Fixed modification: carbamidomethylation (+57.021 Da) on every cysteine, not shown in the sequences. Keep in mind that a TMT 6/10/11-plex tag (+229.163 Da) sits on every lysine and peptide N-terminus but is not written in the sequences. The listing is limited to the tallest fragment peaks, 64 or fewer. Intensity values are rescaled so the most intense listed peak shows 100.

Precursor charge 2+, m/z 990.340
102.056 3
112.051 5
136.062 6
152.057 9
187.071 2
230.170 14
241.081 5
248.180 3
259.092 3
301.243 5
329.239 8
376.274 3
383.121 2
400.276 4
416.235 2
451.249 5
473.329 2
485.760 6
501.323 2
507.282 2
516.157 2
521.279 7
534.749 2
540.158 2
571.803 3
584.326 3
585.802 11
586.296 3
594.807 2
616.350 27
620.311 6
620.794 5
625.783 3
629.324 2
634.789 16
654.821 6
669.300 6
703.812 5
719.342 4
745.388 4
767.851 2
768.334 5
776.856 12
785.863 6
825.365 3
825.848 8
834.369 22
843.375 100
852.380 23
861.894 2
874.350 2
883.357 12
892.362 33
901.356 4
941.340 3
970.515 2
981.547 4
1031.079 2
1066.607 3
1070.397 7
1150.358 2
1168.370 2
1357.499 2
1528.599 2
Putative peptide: VATDERS[Phospho]AES[Phospho]S[Phospho]EDD [high, 99%]
Calculated monoisotopic mass: 1978.6686 Da
Intensity explained: 27%
Organism: Homo sapiens
Observed mass: 1978.665 Da
Peak assignments: 102.056 = imm(E) | 230.170 = cleaved tag | 301.243 = a1+ | 329.239 = b1+ | 400.276 = b2+ | 473.329 = a3+ | 485.760 = b7-H3PO4++ | 501.323 = b3+ | 521.279 = b8-H3PO4++ | 534.749 = b7++ | 585.802 = b9-H3PO4++ | 586.296 = b9-H3PO4++ M+1 | 616.350 = b4+ | 625.783 = b9-H2O++ | 634.789 = b9++ | 669.300 = b10-H3PO4++ | 745.388 = b5+ | 970.515 = b7-H3PO4+

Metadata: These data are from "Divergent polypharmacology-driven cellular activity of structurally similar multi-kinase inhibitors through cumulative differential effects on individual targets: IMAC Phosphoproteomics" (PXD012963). Species sampled: Homo sapiens. The sample: strain: NCI-H1155; material: cells; health: lung cancer cell line; dose: 1 µM; time: 3 h; extract: IMAC phosphopeptide enrichment; tmt channels: DMSO vehicle, foretinib, cabozantinib (duplicates each). Acquired on Q Exactive.